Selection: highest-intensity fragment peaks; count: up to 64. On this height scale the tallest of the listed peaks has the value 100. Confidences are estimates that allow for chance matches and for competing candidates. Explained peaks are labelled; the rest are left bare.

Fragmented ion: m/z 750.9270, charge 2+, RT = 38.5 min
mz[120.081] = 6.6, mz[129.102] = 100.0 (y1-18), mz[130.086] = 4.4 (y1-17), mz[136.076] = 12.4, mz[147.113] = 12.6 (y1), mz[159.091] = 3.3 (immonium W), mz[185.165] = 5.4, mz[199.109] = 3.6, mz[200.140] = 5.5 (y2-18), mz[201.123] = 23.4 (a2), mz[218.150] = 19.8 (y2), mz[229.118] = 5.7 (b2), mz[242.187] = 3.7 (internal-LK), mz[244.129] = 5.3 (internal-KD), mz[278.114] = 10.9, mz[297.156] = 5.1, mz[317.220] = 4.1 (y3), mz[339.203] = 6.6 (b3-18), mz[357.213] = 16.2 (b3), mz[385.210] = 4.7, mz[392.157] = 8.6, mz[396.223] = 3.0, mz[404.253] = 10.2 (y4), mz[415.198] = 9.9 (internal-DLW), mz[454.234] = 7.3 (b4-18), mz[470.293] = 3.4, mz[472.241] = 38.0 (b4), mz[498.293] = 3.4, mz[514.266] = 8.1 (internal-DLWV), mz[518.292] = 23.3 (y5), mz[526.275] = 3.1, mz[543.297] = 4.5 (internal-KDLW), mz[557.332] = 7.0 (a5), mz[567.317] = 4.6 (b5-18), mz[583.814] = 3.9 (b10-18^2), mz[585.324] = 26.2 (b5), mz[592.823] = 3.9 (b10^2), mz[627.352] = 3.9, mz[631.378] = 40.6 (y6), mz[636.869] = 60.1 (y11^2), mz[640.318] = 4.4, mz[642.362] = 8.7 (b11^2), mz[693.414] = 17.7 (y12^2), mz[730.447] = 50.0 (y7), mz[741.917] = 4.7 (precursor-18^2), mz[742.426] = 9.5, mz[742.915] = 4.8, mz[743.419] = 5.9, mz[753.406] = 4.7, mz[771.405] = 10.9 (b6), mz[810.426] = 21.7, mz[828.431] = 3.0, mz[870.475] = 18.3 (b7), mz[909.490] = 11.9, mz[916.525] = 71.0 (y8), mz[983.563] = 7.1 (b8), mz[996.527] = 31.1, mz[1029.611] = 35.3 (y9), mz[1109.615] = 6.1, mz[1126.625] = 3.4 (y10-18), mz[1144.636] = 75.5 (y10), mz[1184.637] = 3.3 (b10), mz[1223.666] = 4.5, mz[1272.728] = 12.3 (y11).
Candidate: DLKDLWVINSVAK - confident, 99%
Chemical formula: C69H113N17O20; Mass error: +3.1 ppm; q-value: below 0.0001; From protein: Peptidase S9B dipeptidylpeptidase IV domain protein (Celly_3205, F0REK7); Taxon: Cellulophaga lytica; Order not fixed by the main ion series: none
Probable second peptide in the scan: YNNLSVGINFGFR (2+, m/z 750.89): b2 278.114, b3 392.157, y4 526.275, y5 640.318, y6 753.406, y7 810.426, y8 909.490, y9 996.527, y10 1109.615

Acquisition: Species in the dataset: Cellulophaga lytica and Pseudosulfitobacter pseudonitzschiae. Conditions of this sample: material: cells from agar colonies; medium: RMAR agar (1.2% agar). Enzyme used for proteolysis: trypsin. Fragment spectra were generated by HCD and measured on Orbitrap Exploris 480.